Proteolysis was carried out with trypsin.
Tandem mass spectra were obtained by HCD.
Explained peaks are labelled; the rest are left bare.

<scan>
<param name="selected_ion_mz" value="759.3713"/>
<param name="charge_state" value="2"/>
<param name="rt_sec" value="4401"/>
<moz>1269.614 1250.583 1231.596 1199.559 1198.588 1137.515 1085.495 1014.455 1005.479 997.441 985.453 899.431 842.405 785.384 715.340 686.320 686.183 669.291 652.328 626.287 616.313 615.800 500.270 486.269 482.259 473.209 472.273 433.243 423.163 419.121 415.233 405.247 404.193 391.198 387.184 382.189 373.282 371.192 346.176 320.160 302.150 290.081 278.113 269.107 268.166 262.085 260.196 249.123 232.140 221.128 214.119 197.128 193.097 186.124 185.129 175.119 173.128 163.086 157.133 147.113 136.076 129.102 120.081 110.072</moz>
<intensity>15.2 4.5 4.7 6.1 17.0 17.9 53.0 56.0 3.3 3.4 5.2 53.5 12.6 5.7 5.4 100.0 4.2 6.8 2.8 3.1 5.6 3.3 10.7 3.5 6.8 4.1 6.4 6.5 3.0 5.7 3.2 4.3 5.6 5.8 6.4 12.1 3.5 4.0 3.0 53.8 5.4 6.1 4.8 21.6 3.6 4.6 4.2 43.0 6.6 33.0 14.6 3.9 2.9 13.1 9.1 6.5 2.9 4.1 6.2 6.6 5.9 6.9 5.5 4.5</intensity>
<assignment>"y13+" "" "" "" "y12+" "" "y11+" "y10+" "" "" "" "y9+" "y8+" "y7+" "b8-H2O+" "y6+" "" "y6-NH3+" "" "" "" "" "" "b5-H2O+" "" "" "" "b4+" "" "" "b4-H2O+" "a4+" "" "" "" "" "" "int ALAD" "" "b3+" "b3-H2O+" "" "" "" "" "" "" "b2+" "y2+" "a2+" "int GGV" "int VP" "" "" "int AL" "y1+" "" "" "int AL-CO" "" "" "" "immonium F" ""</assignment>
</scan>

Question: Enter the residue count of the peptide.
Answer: Number of residues: 15.

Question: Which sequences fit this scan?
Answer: TFALADGGVPNNEGR, probability 99%

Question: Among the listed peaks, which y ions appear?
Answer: y1, y2, y6, y7, y8, y9, y10, y11, y12 and y13.